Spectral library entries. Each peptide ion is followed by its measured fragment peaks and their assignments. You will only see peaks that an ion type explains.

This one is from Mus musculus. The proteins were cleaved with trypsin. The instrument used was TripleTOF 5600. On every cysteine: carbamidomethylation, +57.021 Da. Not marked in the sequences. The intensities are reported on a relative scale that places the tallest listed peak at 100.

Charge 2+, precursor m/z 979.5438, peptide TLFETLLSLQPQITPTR
120.083 20 immonium F
215.140 24 b2
356.198 21 y3-NH3
362.204 17 b3
373.217 26 y3
473.234 23 b4-H2O
474.274 42 y4
491.245 15 b4
574.292 20 b5-H2O
587.345 18 y5
687.354 20 b6-H2O
705.388 17 b6
812.454 98 y7
922.507 27 y8-H2O
940.537 26 y8
1053.591 24 y9
1140.626 100 y10
1253.700 46 y11
1366.817 30 y12
1467.869 22 y13
Chance of being right: 0.99

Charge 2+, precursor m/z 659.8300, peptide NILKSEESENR
200.140 42 a2
228.132 58 b2
505.234 60 y4
634.283 25 y5
763.327 25 y6
850.348 77 y7
978.445 92 y8
1091.535 100 y9
Chance of being right: 0.99

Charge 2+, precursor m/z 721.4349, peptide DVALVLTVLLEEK
187.107 38 a2
215.103 76 b2
286.145 100 b3
498.299 38 b5
631.356 38 y5
813.470 28 y7-H2O
831.490 28 y7
944.559 47 y8
1043.636 19 y9
Chance of being right: 0.99